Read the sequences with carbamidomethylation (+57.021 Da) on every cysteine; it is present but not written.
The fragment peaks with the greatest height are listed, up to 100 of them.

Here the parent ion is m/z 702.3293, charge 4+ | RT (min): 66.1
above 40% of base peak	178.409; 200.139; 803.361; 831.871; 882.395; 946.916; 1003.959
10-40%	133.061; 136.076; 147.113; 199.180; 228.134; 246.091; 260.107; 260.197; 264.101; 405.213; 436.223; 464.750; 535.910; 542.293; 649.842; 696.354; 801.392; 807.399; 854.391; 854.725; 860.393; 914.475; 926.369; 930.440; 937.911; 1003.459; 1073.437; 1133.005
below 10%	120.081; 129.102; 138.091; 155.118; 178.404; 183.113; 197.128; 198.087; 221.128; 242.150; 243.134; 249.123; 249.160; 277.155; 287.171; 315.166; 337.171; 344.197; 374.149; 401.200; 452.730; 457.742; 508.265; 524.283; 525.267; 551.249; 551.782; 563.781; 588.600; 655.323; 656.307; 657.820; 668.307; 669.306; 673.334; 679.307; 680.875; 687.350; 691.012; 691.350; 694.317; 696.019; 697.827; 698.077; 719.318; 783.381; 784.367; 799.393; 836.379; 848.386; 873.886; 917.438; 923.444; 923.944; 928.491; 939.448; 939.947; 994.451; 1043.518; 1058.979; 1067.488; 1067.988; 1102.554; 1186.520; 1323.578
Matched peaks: 120.081 is Imm-F, 129.102 is y1-H2O+, 147.113 is y1+, 200.139 is a2+, 228.134 is b2+, 242.150 is int. QI, 243.134 is int. IE, 260.107 is int. MQ, 315.166 is int. GTGV, 401.200 is int. IETG, 436.223 is y4+, 524.283 is b6-H2O+, 525.267 is b6-NH3+, 535.910 is y15+++, 542.293 is b6+, 551.249 is y5+, 588.600 is y17+++, 655.323 is b7-H2O+, 656.307 is b7-NH3+, 669.306 is y19+++, 673.334 is b7+, 679.307 is y7+, 697.827 is precursor-H2O++++, 698.077 is precursor-NH3++++, 719.318 is y13++, 783.381 is b8-H2O+, 784.367 is b8-NH3+, 801.392 is b8+, 803.361 is y15++, 831.871 is y16++, 860.393 is y25+++, 873.886 is y17-NH3++, 882.395 is y17++, 914.475 is b9+, 926.369 is y9+, 937.911 is y18-H2O++, 946.916 is y18++, 994.451 is y19-H2O++, 1003.459 is y19++, 1003.959 is y19++ isotope, 1043.518 is b10+, 1058.979 is y20-NH3++, 1067.488 is y20++, 1067.988 is y20++ isotope, 1073.437 is y10+, 1133.005 is y21++, 1186.520 is y11+, 1323.578 is y12+
What it could be:
#1 NIGTGVMQIETGPANHIFSCGADGTMK | 99%
Mods: only the fixed ones
Formula: C117H188N34O40S3
Calculated mass: 2805.2884 Da
Mass error: -0.1 ppm
Explained intensity: 59%
Bonds covered: 17 of 26
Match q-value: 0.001
Protein: DmX-like protein 1 (DMXL1, Q9Y485)
Protein positions: 2978-3004
Species: Homo sapiens
Neutral mass: 2805.288 Da
Stretches of unproven order: N1-I2, G3-V6, P13-A14, S19-C20, G21-A22, G24-M26

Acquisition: Taxonomy: Homo sapiens. The digesting enzyme was trypsin. These are HCD spectra acquired on Orbitrap Fusion Lumos.